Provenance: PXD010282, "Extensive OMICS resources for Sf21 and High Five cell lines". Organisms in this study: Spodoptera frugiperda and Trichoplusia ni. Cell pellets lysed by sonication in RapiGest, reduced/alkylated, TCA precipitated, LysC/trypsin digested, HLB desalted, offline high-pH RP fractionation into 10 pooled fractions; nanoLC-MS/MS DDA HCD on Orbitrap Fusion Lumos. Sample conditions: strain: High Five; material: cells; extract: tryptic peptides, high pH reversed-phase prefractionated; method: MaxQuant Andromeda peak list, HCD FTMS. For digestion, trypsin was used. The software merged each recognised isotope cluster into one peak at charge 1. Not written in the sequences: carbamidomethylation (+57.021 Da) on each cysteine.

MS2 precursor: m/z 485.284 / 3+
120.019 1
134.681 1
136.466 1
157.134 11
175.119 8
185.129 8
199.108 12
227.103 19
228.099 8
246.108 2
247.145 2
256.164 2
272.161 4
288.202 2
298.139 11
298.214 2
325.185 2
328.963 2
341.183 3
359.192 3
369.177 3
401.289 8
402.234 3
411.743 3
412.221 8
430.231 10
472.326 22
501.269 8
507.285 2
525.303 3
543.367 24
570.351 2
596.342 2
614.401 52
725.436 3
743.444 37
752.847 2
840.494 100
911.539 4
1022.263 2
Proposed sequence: LASSALAPEAAALLR 99%
Modified residues: none | Chemical formula: C64H112N18O20 | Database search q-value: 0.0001 | Taxon: Trichoplusia ni | Measured neutral mass: 1452.830 Da
Peaks accounted for: [(175.12, "y1"), (288.20, "y2"), (401.29, "y3"), (472.33, "y4"), (543.37, "y5"), (614.40, "y6"), (743.44, "y7"), (840.49, "y8"), (911.54, "y9"), (185.13, "b2"), (272.16, "b3"), (359.19, "b4"), (430.23, "b5"), (725.44, "y7-H2O"), (411.74, "y8-H2O 2+"), (341.18, "b4-H2O"), (412.22, "b5-H2O"), (525.30, "b6-H2O"), (596.34, "b7-H2O"), (157.13, "a2"), (402.23, "a5"), (199.11, "internal-PE-CO"), (227.10, "internal-PE"), (228.10, "internal-ASS-H2O"), (246.11, "internal-ASS"), (256.16, "internal-ALA"), (298.14, "internal-APE"), (298.21, "internal-ALL"), (369.18, "internal-APEA")]